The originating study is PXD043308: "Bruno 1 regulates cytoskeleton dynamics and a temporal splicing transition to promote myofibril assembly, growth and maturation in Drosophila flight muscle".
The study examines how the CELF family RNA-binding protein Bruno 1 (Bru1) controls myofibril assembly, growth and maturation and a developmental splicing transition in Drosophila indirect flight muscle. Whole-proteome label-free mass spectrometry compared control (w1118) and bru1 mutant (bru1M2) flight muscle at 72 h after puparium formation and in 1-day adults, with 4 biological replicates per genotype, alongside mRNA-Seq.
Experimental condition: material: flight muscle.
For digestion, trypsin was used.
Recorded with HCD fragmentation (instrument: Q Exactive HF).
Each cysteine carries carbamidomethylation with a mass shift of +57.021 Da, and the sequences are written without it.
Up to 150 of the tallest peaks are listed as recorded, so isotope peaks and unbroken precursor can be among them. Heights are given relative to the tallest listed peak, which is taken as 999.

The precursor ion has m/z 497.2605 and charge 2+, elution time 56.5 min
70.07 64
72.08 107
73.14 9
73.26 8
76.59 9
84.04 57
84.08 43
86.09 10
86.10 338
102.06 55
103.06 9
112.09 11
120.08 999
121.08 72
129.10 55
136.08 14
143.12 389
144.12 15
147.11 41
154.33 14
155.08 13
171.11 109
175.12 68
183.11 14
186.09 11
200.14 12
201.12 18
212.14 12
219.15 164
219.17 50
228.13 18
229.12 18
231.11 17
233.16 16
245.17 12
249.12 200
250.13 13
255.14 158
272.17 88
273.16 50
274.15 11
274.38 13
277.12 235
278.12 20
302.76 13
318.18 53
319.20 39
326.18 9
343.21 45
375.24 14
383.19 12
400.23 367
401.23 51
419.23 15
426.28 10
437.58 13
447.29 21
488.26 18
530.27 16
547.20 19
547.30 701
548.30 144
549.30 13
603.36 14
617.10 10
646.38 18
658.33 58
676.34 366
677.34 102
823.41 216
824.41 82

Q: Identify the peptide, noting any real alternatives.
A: GLFEFGAPR (secure, 99%)

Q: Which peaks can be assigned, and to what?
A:
* 70.07 = imm. P
* 84.04 = imm. E-H2O
* 86.10 = imm. L/I
* 102.06 = imm. E
* 112.09 = imm. R-NH3
* 120.08 = imm. F
* 121.08 = imm. F+i
* 143.12 = a2
* 144.12 = a2+i
* 171.11 = b2
* 175.12 = y1
* 249.12 = internal FE-CO
* 250.13 = internal FE-CO+i
* 255.14 = y2-NH3
* 272.17 = y2
* 274.15 = y5(2+)
* 277.12 = internal FE
* 278.12 = internal FE+i
* 318.18 = b3
* 326.18 = y3-NH3
* 343.21 = y3
* 400.23 = y4
* 401.23 = y4+i
* 488.26 = prec-H2O(2+)
* 530.27 = y5-NH3
* 547.30 = y5
* 548.30 = y5+i
* 658.33 = y6-H2O
* 676.34 = y6
* 677.34 = y6+i
* 823.41 = y7
* 824.41 = y7+i

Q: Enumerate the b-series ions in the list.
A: b2 and b3.

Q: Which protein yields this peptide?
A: GH15104p1 (Dmel\CG42307, B7Z0C9), residues 69 to 77.

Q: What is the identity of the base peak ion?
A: The peak at m/z 120.08 belongs to imm. F, i.e. the immonium ion of phenylalanine.